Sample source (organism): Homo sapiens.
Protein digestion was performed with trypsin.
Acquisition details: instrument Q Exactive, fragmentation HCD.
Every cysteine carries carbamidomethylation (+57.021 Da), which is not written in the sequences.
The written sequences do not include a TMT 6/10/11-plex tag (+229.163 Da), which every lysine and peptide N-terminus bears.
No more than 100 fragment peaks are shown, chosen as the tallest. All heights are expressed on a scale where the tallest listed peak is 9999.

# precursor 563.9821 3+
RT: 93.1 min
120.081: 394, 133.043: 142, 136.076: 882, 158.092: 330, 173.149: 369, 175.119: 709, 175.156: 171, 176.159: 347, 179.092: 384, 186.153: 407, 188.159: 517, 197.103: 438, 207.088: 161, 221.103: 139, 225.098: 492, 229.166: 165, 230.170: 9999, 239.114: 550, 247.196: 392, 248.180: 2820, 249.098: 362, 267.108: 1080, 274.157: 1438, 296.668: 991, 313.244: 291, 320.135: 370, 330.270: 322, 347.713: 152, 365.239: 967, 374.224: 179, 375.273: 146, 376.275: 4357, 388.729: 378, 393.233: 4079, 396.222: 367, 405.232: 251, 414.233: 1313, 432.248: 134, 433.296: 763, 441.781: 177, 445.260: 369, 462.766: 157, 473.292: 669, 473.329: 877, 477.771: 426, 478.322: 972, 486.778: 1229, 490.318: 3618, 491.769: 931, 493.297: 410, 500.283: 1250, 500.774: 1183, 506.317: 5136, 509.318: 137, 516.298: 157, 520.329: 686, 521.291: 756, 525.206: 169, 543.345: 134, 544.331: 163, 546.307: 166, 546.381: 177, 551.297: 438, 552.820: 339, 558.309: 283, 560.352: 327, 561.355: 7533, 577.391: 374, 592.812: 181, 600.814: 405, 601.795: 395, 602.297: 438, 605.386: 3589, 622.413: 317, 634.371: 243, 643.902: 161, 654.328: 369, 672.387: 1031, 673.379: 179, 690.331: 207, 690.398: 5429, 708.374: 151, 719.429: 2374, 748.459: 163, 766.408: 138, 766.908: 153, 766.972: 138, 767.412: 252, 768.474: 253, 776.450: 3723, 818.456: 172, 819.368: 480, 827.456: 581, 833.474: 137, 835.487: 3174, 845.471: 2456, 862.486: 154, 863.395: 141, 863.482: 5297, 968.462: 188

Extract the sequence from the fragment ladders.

Precursor m/z 563.9821, charge 3+, neutral mass 1688.924 Da.

y series, reading in from the C-terminus, initial value water plus a proton (19.018):
y1 376.275: +357.257 = K(+229.16)
y2 490.318: +114.043 = N
y3 561.355: +71.037 = A
y4 690.398: +129.043 = E
y5 827.456: +137.058 = H
How far from the last y ion to MH+? 862.48 = a gap (residues unknown)

b series from the N-terminal end, starting value H+ (1.007):
b1 393.233: +392.226 = Y with the terminal +229.16
b2 506.317: +113.084 = L/I
b3 605.386: +99.069 = V
b4 719.429: +114.043 = N
b5 776.450: +57.021 = G
b6 863.482: +87.032 = S

Matched peptide: YIVNGSHEANK. Calculated mass: 1688.925 Da. The steps do not tell L from I, so the letters chosen there are not shown by the ladders.

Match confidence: 0.99
Fragment assignments: 376.28 = y1, 490.32 = y2, 561.36 = y3, 690.40 = y4, 827.46 = y5, 414.23 = y5^2+, 592.81 = y9^2+, 393.23 = b1, 506.32 = b2, 605.39 = b3, 719.43 = b4, 776.45 = b5, 863.48 = b6, 500.77 = b7^2+, 600.81 = b9^2+, 473.29 = y2-NH3, 543.35 = y3-H2O, 544.33 = y3-NH3, 672.39 = y4-H2O, 845.47 = b6-H2O, 491.77 = b7-H2O^2+, 365.24 = a1, 478.32 = a2, 577.39 = a3, 748.46 = a5, 835.49 = a6, 558.31 = parent-NH3^3+, 197.10 = internal-SH-CO, 207.09 = internal-SH-H2O, 225.10 = internal-SH, 239.11 = internal-HE-CO, 249.10 = internal-HE-H2O, 267.11 = internal-HE, 136.08 = immonium Y, 230.17 = whole tag